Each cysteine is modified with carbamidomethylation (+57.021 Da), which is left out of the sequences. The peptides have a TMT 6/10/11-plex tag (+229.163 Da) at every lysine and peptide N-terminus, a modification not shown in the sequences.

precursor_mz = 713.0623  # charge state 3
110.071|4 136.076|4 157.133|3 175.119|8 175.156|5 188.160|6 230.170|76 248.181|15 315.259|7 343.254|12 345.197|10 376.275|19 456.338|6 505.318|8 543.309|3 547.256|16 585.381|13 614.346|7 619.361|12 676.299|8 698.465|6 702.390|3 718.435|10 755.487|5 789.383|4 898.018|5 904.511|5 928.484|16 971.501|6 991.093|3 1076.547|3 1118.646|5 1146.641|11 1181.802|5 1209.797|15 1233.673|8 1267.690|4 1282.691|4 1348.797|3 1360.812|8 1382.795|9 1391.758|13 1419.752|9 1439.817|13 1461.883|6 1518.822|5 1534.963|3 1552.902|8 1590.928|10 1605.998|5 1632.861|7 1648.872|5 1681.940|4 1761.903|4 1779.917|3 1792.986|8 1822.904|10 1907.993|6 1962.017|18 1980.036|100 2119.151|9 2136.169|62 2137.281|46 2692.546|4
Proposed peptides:
- DSDELKSWVNEK: 99%
PTMs: only the fixed ones; Molecular formula: C86[13C]12H156N19[15N]3O30; Theoretical neutral mass: 2136.1671 Da; Mass error: -1.0 ppm; Explained intensity: 35%; Source protein: Spectrin alpha chain, non-erythrocytic 1 (SPTAN1, Q13813); Neutral mass: 2136.165 Da; Stretches of unproven order: S2-D3
Explained peaks: whole tag 230.170 | b1 345.197 | y1 376.275 | y2 505.318 | b3 547.256 | y3 619.361 | b4 676.299 | y4 718.435 | b5 789.383 | y5 904.511 | a6 1118.646 | b6 1146.641 | b7 1233.673 | y7 1348.797 | a8 1391.758 | b8 1419.752 | y8 1461.883 | b9 1518.822 | y9 1590.928 | b10 1632.861 | b11 1761.903 | y11 1792.986

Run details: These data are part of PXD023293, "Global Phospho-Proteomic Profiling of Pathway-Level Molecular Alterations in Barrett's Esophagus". The sample material stems from Homo sapiens. Sample details: material: esophageal biopsy; multiplexed: Barrett's esophagus, paired adjacent normal and non-Barrett's control biopsies. Protease used: trypsin. For these measurements the instrument was Q Exactive HF-X. Multiply charged fragments may be listed at their singly charged m/z, since the data were charge-deconvoluted.